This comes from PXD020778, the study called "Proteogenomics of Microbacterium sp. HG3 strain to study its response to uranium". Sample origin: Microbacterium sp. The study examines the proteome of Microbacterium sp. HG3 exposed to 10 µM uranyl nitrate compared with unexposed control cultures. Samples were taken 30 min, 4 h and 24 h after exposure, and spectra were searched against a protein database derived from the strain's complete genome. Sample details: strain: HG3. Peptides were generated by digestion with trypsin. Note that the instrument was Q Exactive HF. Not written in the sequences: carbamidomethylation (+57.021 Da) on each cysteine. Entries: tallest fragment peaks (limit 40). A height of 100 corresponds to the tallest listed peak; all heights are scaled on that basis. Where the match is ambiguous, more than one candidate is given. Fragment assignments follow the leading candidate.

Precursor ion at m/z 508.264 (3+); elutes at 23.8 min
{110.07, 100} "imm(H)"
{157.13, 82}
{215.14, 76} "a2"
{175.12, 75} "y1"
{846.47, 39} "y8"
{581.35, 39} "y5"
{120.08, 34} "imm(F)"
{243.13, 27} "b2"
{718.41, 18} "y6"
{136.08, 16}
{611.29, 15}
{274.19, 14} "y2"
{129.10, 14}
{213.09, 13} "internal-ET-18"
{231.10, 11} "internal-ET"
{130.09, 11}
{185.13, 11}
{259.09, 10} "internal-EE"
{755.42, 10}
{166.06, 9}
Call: IEETGFGAHGLHVR
Assignment confidence: fairly confident
Close rivals: none in contention
Modified residues: none | Calculated mass: 1521.7688 Da | Matched intensity: 73% | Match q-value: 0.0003 | Measured neutral mass: 1521.770 Da